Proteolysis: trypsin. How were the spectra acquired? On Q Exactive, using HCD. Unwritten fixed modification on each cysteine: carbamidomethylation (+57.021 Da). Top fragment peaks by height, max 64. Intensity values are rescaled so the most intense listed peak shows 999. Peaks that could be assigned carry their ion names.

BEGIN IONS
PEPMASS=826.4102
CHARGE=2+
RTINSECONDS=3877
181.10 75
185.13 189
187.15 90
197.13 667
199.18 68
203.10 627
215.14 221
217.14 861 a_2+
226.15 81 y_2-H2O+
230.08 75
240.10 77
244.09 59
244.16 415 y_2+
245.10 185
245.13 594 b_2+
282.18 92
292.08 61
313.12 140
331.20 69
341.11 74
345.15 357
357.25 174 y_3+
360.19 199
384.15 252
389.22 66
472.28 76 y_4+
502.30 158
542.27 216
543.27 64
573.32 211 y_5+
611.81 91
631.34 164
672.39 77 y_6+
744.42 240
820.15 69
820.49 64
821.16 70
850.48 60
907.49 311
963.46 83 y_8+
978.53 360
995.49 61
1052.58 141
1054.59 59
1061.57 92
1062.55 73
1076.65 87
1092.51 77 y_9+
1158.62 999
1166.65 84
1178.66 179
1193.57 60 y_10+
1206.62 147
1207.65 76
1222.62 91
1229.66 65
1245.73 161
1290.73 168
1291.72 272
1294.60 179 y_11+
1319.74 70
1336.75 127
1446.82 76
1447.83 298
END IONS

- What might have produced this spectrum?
  LMITTECMVTDLPK 0.99

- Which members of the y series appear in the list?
  y2, y3, y4, y5, y6, y8, y9, y10 and y11.

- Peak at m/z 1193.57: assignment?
  The ion observed at m/z 1193.57 is y_10+. It represents the last 10 residues (TECMVTDLPK), charge 1+.

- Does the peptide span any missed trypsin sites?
  No, none.